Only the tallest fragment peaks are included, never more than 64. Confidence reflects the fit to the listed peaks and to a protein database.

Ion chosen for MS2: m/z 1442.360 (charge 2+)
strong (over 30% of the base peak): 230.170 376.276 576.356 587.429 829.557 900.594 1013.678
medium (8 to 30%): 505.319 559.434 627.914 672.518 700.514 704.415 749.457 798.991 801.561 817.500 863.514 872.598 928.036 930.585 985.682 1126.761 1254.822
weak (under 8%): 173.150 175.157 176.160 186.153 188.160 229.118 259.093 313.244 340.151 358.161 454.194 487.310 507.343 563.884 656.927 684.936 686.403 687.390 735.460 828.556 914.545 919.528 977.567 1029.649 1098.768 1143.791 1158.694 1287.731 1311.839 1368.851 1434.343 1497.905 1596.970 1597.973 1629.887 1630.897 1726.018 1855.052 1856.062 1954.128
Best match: (tmt)-K(tmt)LEALLQGGEVEEVILQAEK(tmt) (99%)
Modifications: a TMT 6/10/11-plex tag on the N-terminus, a TMT 6/10/11-plex tag on K1 and a TMT 6/10/11-plex tag on K20
Explained intensity: 89%
Bond coverage: 19 of 19
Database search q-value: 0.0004
Species: Mus musculus
Residues whose order the peaks leave open: none
Peak identities: 229.118 = internal EV; 230.170 = cleaved tag; 259.093 = internal EE; 340.151 = internal EVE-H2O; 358.161 = internal EVE; 376.276 = y1; 487.310 = y2-H2O; 505.319 = y2; 559.434 = a1; 576.356 = y3; 587.429 = b1; 672.518 = a2; 686.403 = y4-H2O; 687.390 = y4-NH3; 700.514 = b2; 704.415 = y4; 749.457 = b10++; 798.991 = b11++; 801.561 = a3; 817.500 = y5; 829.557 = b3; 863.514 = b12++; 872.598 = a4; 900.594 = b4; 919.528 = b13-NH3++; 928.036 = b13++; 930.585 = y6; 977.567 = b14++; 985.682 = a5; 1013.678 = b5; 1029.649 = y7; 1098.768 = a6; 1126.761 = b6; 1158.694 = y8; 1254.822 = b7; 1287.731 = y9; 1311.839 = b8; 1368.851 = b9; 1497.905 = b10; 1596.970 = b11; 1597.973 = b11 13C; 1629.887 = y13; 1630.897 = y13 13C; 1726.018 = b12; 1855.052 = b13; 1856.062 = b13 13C; 1954.128 = b14

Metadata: Source species: Mus musculus. Experimental condition: material: skeletal muscle. Cleaved with trypsin. The peptides were measured on Q Exactive HF.